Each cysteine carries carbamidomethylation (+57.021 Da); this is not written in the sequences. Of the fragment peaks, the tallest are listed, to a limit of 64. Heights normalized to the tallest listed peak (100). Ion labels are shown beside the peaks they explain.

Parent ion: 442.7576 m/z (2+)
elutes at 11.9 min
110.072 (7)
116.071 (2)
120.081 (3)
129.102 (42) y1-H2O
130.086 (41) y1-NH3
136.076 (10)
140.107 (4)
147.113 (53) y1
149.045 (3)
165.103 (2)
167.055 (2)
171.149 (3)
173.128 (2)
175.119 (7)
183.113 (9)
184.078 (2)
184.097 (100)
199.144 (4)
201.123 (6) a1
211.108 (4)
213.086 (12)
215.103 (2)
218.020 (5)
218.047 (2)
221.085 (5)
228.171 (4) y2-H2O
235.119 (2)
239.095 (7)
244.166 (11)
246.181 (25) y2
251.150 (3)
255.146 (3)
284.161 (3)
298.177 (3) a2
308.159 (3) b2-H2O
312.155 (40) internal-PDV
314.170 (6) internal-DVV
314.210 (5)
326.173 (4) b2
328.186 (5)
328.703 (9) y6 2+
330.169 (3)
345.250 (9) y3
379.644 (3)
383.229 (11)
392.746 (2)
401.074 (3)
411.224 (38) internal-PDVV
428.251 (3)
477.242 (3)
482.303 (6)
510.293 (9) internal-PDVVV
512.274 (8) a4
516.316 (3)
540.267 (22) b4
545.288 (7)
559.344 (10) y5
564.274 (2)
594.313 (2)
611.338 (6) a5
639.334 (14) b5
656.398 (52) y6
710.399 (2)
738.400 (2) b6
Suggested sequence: K[+100.0160]PDVVVK
Match probability: 90%
Modifications: succinylation on K1
Cleavages seen: 5 of 6
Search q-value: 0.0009
From protein: Acetyl-CoA acetyltransferase, mitochondrial (Acat1, Q8QZT1)
Position in protein: 242-248
Precursor neutral mass: 883.501 Da
Specificity: one end was not made by the enzyme
Order not fixed by the main ion series: D3-V4

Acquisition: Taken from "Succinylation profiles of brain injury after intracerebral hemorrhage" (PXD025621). The sample material stems from Mus musculus. Sample details: strain: C57BL/6; material: brain tissue; treatment: sham (saline injection); time: 3 days after surgery; extract: succinyllysine-enriched peptides. The protein sample was treated with trypsin for digestion. Which instrument and fragmentation? Q Exactive HF and HCD.